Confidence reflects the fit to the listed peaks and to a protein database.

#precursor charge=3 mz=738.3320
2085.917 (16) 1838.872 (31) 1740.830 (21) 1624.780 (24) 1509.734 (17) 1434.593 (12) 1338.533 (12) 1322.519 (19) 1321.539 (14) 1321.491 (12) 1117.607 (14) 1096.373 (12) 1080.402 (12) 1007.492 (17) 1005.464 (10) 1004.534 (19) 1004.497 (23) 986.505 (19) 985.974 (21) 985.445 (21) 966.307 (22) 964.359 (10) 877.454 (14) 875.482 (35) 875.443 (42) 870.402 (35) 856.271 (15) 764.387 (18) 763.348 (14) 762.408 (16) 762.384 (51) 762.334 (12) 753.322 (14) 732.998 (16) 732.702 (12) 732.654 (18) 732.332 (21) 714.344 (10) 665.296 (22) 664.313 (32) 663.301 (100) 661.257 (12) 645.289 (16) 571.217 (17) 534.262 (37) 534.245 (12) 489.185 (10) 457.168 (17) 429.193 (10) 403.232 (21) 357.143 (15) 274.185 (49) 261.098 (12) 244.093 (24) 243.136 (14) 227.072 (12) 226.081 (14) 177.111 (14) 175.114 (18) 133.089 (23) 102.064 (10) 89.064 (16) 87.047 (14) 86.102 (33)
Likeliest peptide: QDMVDDQELLELVEMEVR, carrying a sodium ion in place of a proton (+21.982 Da) at an undetermined site (0.90)
Fragment ions: 175.114 -> y1, 274.185 -> y2, 403.232 -> y3, 534.262 -> y4, 663.301 -> y5, 762.384 -> y6, 875.482 -> y7, 1004.497 -> y8, 1117.607 -> y9, 1509.734 -> y12, 1624.780 -> y13, 870.402 -> y14²⁺, 1838.872 -> y15, 985.445 -> y16²⁺, 244.093 -> b2, 1338.533 -> b11, 645.289 -> y5-H2O, 986.505 -> y8-H2O, 226.081 -> b2-H2O, 457.168 -> b4-NH3, 571.217 -> b5-H2O, 966.307 -> b8-NH3, 1321.539 -> b11-NH3, 1434.593 -> b12-NH3, 732.332 -> parent-H2O³⁺, 732.654 -> parent-NH3³⁺

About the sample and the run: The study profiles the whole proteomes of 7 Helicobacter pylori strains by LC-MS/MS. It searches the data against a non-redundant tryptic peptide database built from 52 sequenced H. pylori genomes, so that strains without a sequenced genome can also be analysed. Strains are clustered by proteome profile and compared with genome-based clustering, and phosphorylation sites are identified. The sample: organism: Helicobacter pylori. Proteolysis: trypsin.